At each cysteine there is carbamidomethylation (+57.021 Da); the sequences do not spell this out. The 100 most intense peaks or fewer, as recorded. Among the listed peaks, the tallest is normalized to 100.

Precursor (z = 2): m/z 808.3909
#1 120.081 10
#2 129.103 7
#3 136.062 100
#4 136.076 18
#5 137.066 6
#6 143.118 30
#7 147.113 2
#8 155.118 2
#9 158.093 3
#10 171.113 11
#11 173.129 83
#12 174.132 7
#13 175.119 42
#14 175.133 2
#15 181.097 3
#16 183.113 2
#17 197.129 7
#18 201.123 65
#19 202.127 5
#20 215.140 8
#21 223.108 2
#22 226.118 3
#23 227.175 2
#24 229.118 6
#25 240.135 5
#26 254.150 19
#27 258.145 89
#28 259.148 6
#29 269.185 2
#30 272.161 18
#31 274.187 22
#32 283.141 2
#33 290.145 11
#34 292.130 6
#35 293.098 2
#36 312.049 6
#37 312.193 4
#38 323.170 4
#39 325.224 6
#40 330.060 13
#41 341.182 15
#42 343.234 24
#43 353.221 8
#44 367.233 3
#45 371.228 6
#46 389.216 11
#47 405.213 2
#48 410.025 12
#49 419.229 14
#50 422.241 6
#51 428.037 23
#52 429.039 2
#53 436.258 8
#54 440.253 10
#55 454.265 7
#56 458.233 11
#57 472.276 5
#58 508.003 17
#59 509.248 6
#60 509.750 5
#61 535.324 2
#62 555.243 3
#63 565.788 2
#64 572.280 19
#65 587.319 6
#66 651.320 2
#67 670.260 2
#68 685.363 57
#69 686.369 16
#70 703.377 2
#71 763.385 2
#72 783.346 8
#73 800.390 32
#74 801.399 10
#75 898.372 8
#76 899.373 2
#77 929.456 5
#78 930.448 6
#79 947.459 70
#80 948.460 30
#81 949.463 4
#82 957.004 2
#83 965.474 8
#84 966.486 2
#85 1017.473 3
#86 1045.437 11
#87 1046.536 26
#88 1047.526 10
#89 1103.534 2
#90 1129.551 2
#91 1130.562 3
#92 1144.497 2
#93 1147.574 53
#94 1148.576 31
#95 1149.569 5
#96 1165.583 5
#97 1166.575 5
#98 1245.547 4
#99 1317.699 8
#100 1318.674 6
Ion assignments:
258.145	b3
173.129	a2
947.459	y8-H3PO4
201.123	b2
685.363	y6-H3PO4
1147.574	y10-H3PO4
175.119	y1
800.390	y7-H3PO4
1148.576	y10-H3PO4 13C
143.118	internal-LG-CO
948.460	y8-H3PO4 13C
1046.536	y9-H3PO4
343.234	a4
254.150	internal-GIT-H2O
572.280	y5-H3PO4
272.161	internal-GIT
686.369	y6-H3PO4 13C
171.113	internal-LG
1045.437	y8
389.216	y3
458.233	y4-H3PO4
290.145	y2
120.081	imm. F
801.399	y7-H3PO4 13C
353.221	b4-H2O
215.140	internal-IT
783.346	y6
1317.699	y12-H3PO4
898.372	y7
454.265	b5-H2O
197.129	internal-IT-H2O
174.132	a2 13C
259.148	b3 13C
229.118	internal-DL
371.228	b4
240.135	b3-H2O
472.276	b5
202.127	b2 13C
1149.569	y10-H3PO4 13C2
1245.547	y10
949.463	y8-H3PO4 13C2
158.093	y1-NH3
183.113	b2-H2O
670.260	y5
899.373	y7 13C
1144.497	y9
175.133	a2 13C2
Rank 1: SLGITVFDLNS[Phospho]VDR
ID confidence: secure, 99%
Other candidates: nothing close
Elemental formula: C67H111N18O26P
Monoisotopic mass: 1614.7655 Da
Error: +1.1 ppm
Explained intensity: 68%
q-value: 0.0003
Protein: Ribose-5-phosphate isomerase A (rpiA, A6TDS5)
Protein's organism: Klebsiella pneumoniae
Precursor neutral mass: 1614.767 Da
Order taken from the database: S1-L2, N10-S11

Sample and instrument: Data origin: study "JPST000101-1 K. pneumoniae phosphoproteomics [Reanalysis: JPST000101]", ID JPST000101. Organism(s): Klebsiella pneumoniae. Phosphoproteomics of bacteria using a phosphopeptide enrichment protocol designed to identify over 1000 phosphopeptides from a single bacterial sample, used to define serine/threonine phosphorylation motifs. Recorded for this sample: extract: phosphopeptide enrichment. Peptides were generated by digestion with trypsin. Recorded on TripleTOF 5600.